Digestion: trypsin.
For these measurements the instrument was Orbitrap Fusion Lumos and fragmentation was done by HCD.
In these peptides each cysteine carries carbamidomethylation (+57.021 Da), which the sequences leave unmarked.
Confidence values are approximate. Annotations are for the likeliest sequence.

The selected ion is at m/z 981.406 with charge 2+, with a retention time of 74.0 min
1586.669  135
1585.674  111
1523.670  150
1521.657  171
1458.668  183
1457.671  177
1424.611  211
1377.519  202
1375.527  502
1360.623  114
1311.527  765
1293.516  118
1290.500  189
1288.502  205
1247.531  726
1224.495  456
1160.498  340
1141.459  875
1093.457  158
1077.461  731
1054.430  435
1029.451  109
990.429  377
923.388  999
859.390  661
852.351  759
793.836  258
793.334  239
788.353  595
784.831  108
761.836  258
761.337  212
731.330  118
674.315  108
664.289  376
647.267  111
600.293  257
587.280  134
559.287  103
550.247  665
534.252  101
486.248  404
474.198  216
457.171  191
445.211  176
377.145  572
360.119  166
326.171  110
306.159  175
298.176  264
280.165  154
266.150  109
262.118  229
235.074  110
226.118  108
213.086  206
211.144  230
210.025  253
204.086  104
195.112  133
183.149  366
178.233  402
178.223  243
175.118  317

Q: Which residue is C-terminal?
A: Arginine, i.e. R.

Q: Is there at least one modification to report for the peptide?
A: Yes. What should be reported: oxidation on M7 and oxidation on M15.

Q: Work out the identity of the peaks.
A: 175.118 y1, 262.118 b2, 280.165 PLS-H2O internal, 298.176 PLS internal, 306.159 y2, 326.171 DPL internal, 360.119 b3-NH3, 377.145 b3, 445.211 PLSM(ox) internal, 457.171 b4-NH3, 474.198 b4, 486.248 y4-CH4SO, 550.247 y4, 559.287 a5, 587.280 b5, 600.293 y5-CH4SO, 647.267 y5-NH3, 664.289 y5, 674.315 b6, 731.330 y6-CH4SO, 761.337 y14-CH4SO 2+, 761.836 y14-CH4SO 2+ M+1, 788.353 y7-CH4SO, 793.334 y14 2+, 793.836 y14 2+ M+1, 852.351 y7, 859.390 y8-CH4SO, 923.388 y8, 990.429 y9-CH4SO, 1054.430 y9, 1077.461 y10-CH4SO, 1141.459 y10, 1224.495 y11-CH4SO, 1288.502 y11, 1311.527 y12-CH4SO, 1375.527 y12, 1424.611 y13-CH4SO, 1521.657 y14-CH4SO, 1585.674 y14, 1586.669 y14 M+1

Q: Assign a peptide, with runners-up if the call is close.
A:
1. FNDPLSM(ox)SMAGMNPM(ox)MR | 0.85
2. FNDPLSM(ox)SMAGMNPMM(ox)R | 0.15
The site of the modification is ambiguous.

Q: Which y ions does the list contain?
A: y1, y2, y4, y5, y7, y8, y9, y10, y11, y12 and y14.

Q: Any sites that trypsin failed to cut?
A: No, none.